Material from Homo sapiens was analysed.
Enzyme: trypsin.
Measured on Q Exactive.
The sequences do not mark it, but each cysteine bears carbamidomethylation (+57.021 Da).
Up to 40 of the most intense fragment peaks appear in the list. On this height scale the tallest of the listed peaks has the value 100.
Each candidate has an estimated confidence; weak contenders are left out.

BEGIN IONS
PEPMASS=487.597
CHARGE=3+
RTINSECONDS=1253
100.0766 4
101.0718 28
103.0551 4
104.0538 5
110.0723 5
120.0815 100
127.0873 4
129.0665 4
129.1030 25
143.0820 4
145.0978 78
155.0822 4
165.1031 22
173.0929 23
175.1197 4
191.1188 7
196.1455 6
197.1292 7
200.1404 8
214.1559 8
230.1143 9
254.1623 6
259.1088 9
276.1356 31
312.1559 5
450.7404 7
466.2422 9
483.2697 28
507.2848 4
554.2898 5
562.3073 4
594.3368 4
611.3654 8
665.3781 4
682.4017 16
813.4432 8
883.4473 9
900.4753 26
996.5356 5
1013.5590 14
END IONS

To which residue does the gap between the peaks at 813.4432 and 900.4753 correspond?
Subtraction gives 87.0321, which matches the residue mass of serine (S) (87.0320).

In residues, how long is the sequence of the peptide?
13 residues.

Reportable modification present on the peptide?
No, there is none to report.

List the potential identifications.
TAFQISMAKPRPN
Estimated probability: 99%

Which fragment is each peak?
120.0815 [F immonium], 145.0978 [a2], 276.1356 [int FQ], 101.0718 [Q immonium], 483.2697 [y4], 900.4753 [y8], 173.0929 [b2], 682.4017 [y6], 1013.5590 [y9], 466.2422 [y4-NH3], 883.4473 [y8-NH3], 230.1143 [y2], 813.4432 [y7], 200.1404 [int AK], 611.3654 [y5], 450.7404 [y8²⁺], 254.1623 [int PR], 996.5356 [y9-NH3], 104.0538 [M immonium], 665.3781 [y6-NH3], 507.2848 [y9²⁺], 155.0822 [b2-H2O], 562.3073 [y10-H2O²⁺], 594.3368 [y5-NH3]

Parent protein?
Cartilage intermediate layer protein 1 (CILP, O75339), residues 872 to 884.

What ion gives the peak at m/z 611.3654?
Ion y5 is the peak at m/z 611.3654: the last 5 residues (KPRPN), charge 1+.